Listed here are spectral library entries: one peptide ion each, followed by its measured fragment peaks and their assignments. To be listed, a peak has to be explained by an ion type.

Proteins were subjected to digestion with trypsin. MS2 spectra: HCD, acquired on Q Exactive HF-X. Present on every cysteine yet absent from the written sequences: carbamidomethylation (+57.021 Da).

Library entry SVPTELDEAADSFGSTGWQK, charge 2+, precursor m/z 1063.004
129.104 6 y1-18
147.115 11 y1
159.093 4 imm W
159.115 20 a2
171.116 9 internal PT-28
181.100 10 internal PT-18
187.110 7 b2
199.111 20 internal PT
257.164 6 y2-18
258.148 9 y2-17
275.175 14 y2
310.144 28 internal PTE-18
328.155 43 internal PTE
441.241 29 internal PTEL
461.260 8 y3
496.248 9 b5-18
514.258 5 b5
518.279 20 y4
556.269 46 internal PTELD
609.336 7 b6-18
619.329 14 y5
685.313 16 internal PTELDE
706.363 10 y6
763.384 34 y7
853.404 4 b8-18
910.451 16 y8
924.438 5 b9-18
960.949 18 y18-18^2
969.954 100 y18^2
997.487 33 y9
1112.516 35 y10
1183.556 48 y11
1254.590 33 y12
1383.640 20 y13
1498.668 29 y14
1611.752 16 y15
1740.799 6 y16
ID confidence: 0.99

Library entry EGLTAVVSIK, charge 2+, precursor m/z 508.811
102.057 47 a1
129.104 22 y1-18
130.088 16 y1-17
147.115 36 y1
159.079 14 a2
169.063 23 b2-18
187.074 45 b2
260.201 17 y2
282.148 18 b3-18
347.234 53 y3
383.198 41 b4-18
446.303 62 y4
545.374 87 y5
616.412 100 y6
717.461 94 y7
ID confidence: 0.99